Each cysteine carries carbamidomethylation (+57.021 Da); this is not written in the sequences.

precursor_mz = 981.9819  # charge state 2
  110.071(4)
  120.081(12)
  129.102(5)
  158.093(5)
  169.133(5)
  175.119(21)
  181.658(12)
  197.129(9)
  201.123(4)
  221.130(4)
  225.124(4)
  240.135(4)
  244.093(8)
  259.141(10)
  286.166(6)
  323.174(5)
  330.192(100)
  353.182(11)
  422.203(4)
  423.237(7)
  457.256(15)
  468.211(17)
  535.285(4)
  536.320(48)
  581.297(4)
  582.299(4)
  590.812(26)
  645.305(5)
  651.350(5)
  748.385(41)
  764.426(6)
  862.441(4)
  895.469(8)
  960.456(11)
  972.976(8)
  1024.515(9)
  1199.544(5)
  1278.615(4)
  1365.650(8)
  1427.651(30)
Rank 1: [-17.0265]-QLQDLSDREMLDLFTR (99%)
Chemical formula: C84H135N23O29S; Calculated monoisotopic mass: 1961.9517 Da; Error: -1.2 ppm; Matched intensity: 63%; Bonds covered: 12 of 15; Source protein: Thioesterase TesA (tesA, P9WQD5); Protein positions: 142-157; Precursor neutral mass: 1961.949 Da
Marked peaks: 175.12 -> y1 | 423.24 -> y3 | 536.32 -> y4 | 651.35 -> y5 | 764.43 -> y6 | 895.47 -> y7 | 1024.52 -> y8 | 590.81 -> y9++ | 748.39 -> y12++ | 225.12 -> b2 | 353.18 -> b3 | 468.21 -> b4 | 581.30 -> b5 | 1199.54 -> b10 | 1427.65 -> b12 | 158.09 -> y1-NH3 | 259.14 -> y2-NH3 | 582.30 -> y9-NH3++ | 1278.62 -> y10-NH3 | 1365.65 -> y11-NH3 | 197.13 -> a2 | 972.98 -> p-H2O++ | 201.12 -> internal LS | 244.09 -> internal QD | 120.08 -> imm. F

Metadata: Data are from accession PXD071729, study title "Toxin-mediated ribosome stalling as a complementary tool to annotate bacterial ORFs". Derived from Mycobacterium tuberculosis H37Rv. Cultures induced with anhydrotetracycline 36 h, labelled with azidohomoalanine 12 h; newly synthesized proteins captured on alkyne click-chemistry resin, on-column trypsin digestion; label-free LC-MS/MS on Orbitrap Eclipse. Digestion of the proteins employed trypsin. Mass spectrometer used: Orbitrap Eclipse.